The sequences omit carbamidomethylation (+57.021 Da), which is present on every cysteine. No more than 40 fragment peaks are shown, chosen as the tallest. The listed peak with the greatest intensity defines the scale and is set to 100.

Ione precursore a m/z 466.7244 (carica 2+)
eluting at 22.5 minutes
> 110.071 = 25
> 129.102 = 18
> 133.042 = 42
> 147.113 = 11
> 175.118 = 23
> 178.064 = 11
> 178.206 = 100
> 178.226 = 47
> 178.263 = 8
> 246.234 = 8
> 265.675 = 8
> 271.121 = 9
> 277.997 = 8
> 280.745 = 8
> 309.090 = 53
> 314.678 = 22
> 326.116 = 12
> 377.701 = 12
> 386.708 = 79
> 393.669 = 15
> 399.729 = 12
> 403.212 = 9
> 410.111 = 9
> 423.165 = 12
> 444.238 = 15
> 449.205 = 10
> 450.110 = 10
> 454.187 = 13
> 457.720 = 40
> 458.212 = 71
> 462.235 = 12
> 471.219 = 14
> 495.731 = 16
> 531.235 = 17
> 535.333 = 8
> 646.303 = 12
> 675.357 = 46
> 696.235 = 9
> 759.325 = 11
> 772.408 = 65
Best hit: CPGRPW(+31.99)K
Probability: 0.90
Mods: dioxidation on W6
Calculated monoisotopic mass: 931.4334 Da
Matched intensity: 44%
Backbone bonds with an ion: 4 of 6
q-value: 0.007
Protein: Cystatin kininogen-type domain-containing protein (KNG1, G7MK69)
Protein's organism: Macaca mulatta
Observed mass: 931.434 Da
Residues whose order the peaks leave open: G3-R4, P5-W6
Assignments:
147.113 → y1
462.235 → y3
675.357 → y5
772.408 → y6
386.708 → y6(2+)
393.669 → b6(2+)
129.102 → y1-H2O
454.187 → b4-NH3
133.042 → a1
457.720 → prec-H2O(2+)
458.212 → prec-NH3(2+)

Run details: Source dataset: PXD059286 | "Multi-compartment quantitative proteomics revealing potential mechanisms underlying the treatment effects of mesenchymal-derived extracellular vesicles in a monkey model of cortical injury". The sample analysed here came from Macaca mulatta. Experimental condition: material: depleted plasma; health: cortical injury of primary motor cortex; time: 14 days after injury (before second infusion). Digestion protease: trypsin. Data were collected with HCD fragmentation on Orbitrap Fusion Lumos.